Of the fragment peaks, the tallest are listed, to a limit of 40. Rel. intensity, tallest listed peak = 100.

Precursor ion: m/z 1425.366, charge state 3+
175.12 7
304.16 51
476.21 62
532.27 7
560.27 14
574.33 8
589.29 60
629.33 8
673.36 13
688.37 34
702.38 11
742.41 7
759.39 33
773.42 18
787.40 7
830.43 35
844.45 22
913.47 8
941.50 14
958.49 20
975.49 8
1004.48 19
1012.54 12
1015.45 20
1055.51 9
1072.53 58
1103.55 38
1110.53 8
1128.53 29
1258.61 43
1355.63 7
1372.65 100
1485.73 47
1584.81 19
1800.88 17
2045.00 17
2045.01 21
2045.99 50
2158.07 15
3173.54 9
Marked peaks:
175.12 y1
304.16 y2
476.21 y4
589.29 y5
759.39 y7
830.43 y8
958.49 y9
1072.53 y10
1258.61 y11
1372.65 y12
1485.73 y13
1584.81 y14
1800.88 y16
2045.00 y18
2158.07 y19
574.33 b5
702.38 b6
773.42 b7
844.45 b8
1004.48 b9
1103.55 b10
1055.51 y10-NH3
1355.63 y12-NH3
560.27 int PFSEV
673.36 int PFSEVI
ID: FLEALQAAC(cam)VPVMLSNGWELPFSEVINWNQAAVIGDER
Estimated confidence: high, 99%
Lower-ranked matches: n/a
Modified residues: carbamidomethylation on C9
Elemental formula: C193H293N49O57S2
Intensity explained: 75%
Bond coverage: 21 of 37
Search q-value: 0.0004
Protein match: Exostosin-1 (EXT1, Q16394)
Residues: 347-384
Organism: Homo sapiens
Precursor neutral mass: 4273.076 Da

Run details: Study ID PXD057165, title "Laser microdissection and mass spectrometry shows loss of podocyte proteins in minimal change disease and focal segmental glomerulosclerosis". The sample was sourced from Homo sapiens. Experimental condition: material: kidney glomeruli (laser-microdissected, FFPE biopsy); clinical group: membranous nephropathy. The proteins underwent trypsin digestion. Analysis was carried out on Q Exactive.